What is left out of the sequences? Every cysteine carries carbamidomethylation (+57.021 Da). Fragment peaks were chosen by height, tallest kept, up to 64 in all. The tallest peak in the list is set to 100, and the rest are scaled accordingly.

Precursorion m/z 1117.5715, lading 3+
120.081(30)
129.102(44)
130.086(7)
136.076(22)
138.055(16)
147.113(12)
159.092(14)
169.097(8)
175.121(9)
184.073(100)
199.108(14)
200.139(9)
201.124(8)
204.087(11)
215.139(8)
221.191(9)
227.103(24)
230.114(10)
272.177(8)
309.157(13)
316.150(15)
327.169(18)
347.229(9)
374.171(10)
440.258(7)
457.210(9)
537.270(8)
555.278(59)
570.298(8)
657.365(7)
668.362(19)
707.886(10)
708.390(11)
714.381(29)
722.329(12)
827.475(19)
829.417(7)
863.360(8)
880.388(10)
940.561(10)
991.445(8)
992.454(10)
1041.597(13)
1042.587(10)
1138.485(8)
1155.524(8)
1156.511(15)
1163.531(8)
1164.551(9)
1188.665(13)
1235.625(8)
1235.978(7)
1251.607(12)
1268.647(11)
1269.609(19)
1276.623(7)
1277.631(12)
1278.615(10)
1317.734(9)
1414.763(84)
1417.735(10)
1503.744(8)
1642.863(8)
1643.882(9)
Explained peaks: {"F immonium": 120.081, "y1-H2O": 129.102, "y1-NH3": 130.086, "Y immonium": 136.076, "y1": 147.113, "internal PTQ-H2O": 309.157, "internal PTQ": 327.169, "y3": 347.229, "internal PEF": 374.171, "internal PTQLD": 555.278, "y5": 657.365, "internal PTQLDI": 668.362, "y12++": 707.886, "y12++ isotope": 708.390, "y6": 714.381, "y7": 827.475, "b8-NH3": 863.360, "b8": 880.388, "y8": 940.561, "y9": 1041.597, "b10-H2O": 1138.485, "b10": 1156.511, "y10": 1188.665, "y12": 1414.763, "y14": 1642.863}
Top candidate: FSMDTLGQFEIPTQLDIPEFTILGFYTVK
Assignment confidence: 90%
Mods: none
Molecular formula: C158H236N32O46S
Mass error: +2.8 ppm
Bond coverage: 12 of 28
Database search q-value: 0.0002
Neutral mass: 3349.693 Da

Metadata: organism=Dicentrarchus labrax. Sample details: material: blood serum. Cleaved with trypsin. For these measurements the instrument was Orbitrap Exploris 480.